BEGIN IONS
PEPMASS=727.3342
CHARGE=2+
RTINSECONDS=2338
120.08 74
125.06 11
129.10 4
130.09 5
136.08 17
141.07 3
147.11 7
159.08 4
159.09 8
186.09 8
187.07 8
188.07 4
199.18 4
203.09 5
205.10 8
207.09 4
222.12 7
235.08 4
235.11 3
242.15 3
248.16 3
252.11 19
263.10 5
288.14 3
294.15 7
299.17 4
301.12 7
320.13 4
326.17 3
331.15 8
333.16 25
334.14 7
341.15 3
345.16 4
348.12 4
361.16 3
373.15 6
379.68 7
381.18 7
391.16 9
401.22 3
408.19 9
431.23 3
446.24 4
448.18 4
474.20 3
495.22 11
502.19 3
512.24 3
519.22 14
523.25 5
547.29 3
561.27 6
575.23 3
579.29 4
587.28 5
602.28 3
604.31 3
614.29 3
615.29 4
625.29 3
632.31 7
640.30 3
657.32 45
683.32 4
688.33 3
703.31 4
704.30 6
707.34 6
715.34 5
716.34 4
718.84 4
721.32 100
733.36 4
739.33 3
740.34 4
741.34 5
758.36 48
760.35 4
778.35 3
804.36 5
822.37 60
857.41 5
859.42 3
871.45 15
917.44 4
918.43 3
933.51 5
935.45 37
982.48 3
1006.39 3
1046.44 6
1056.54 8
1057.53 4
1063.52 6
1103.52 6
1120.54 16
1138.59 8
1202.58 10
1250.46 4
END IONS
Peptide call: ADFGQLTPENSM[Oxidation]K
Estimated probability: 99%
Other candidates: -
PTMs: oxidation on M12; Molecular formula: C61H96N16O23S; Monoisotopic mass: 1452.6555 Da; Error: -1.1 ppm; Matched intensity: 66%; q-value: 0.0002
Identified fragments:
120.08 imm. F
129.10 y1-H2O
130.09 y1-NH3
147.11 y1
159.08 a2
186.09 int. GQ
187.07 b2
205.10 int. FG
235.11 int. DF-CO
242.15 int. QL
263.10 int. DF
294.15 y2
299.17 int. GQL
320.13 int. DFG
333.16 int. FGQ
334.14 b3
341.15 int. PEN
361.16 y6 2+
373.15 b4-H2O
381.18 y3
391.16 b4
431.23 y4-CH4SO
446.24 int. FGQL
448.18 int. DFGQ
495.22 y4
502.19 b5-NH3
519.22 b5
523.25 y9-H2O 2+
604.31 a6
614.29 b6-H2O
615.29 b6-NH3
625.29 y11-H2O 2+
632.31 b6
657.32 y6-CH4SO
703.31 y6-H2O
704.30 y6-NH3
715.34 b7-H2O
716.34 b7-NH3
721.32 y6
733.36 b7
804.36 y7-H2O
822.37 y7
871.45 y8-CH4SO
917.44 y8-H2O
918.43 y8-NH3
935.45 y8
1056.54 y10-CH4SO
1063.52 y9
1103.52 y10-NH3
1120.54 y10

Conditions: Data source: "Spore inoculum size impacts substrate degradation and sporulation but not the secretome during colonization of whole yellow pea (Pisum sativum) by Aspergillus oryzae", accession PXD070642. Species in the dataset: Lathyrus oleraceus and Aspergillus oryzae RIB40. Aqueous extracts of colonized peas; SDC lysis, TCEP/CAA reduction-alkylation, Lys-C/trypsin digestion, C18 cleanup; nanoLC C18 85 min gradient, Orbitrap Exploris 480 DDA HCD, technical triplicates. Recorded for this sample: material: aqueous extract of colonized pea; time: 7 days; medium: whole yellow pea (solid-state fermentation). Protease used: trypsin. Note that the instrument was Orbitrap Exploris 480.